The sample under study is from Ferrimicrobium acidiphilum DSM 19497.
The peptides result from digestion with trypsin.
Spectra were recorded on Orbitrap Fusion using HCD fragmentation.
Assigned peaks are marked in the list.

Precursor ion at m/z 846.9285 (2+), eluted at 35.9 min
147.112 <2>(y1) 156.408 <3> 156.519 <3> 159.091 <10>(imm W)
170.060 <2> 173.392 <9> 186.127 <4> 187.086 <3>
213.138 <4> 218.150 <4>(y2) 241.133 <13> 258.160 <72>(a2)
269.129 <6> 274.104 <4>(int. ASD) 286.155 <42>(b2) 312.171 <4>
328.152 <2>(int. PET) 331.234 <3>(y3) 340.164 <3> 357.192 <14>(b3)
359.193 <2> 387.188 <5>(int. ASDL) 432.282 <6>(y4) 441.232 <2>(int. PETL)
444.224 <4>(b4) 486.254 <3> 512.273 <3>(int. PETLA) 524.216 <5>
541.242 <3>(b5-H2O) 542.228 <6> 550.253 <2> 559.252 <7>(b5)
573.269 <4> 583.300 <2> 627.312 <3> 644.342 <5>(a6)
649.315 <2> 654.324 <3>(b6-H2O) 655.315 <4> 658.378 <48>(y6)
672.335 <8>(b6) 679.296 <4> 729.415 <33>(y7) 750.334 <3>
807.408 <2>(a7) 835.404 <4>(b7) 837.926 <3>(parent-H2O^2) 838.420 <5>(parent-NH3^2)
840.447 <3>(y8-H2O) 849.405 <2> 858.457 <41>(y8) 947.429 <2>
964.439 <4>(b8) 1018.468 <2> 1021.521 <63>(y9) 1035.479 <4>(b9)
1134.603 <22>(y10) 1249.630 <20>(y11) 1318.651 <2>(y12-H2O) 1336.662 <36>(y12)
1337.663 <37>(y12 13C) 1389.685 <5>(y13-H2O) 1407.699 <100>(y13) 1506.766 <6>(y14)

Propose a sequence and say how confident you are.
WVASDLYEAPETLAK, very strong